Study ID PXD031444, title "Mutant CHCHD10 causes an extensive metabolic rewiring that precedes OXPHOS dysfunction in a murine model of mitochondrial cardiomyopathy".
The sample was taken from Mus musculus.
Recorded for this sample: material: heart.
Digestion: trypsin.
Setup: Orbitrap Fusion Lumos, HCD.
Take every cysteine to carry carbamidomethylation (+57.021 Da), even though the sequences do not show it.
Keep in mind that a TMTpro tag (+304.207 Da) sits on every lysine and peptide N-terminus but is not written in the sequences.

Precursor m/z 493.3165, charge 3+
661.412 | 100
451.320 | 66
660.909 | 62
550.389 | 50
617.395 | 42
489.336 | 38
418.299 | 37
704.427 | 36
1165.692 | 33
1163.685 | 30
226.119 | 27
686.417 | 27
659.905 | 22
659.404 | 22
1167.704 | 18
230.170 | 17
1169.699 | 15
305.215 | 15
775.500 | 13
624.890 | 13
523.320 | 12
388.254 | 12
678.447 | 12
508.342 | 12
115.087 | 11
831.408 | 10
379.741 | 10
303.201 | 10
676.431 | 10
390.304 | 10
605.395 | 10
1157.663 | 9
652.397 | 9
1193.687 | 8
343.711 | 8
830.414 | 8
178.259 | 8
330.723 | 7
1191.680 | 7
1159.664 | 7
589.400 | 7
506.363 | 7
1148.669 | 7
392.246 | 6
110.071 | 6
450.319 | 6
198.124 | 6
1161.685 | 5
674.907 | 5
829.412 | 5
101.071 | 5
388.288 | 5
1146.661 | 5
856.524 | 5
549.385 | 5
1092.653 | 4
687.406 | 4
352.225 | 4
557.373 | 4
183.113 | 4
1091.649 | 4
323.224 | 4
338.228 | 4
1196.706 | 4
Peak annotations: y3^2+ = 303.201; intact tag = 305.215; b3-NH3^2+ = 343.711; b3^2+ = 352.225; y5-NH3^2+ = 379.741; y5^2+ = 388.254; a1 = 390.304; b1 = 418.299; y1 = 451.320; y2 = 508.342; b2-NH3 = 557.373; y3 = 605.395; b3-NH3 = 686.417; y5 = 775.500; b5-NH3 = 856.524
Likeliest peptide: LRELGPGK, 0.99
Molecular formula: C54[13C]14H118N14[15N]4O17
Theoretical neutral mass: 1476.9273 Da
Precursor error: +0.2 ppm
Bond coverage: 5 of 7
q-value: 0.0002
Species: Mus musculus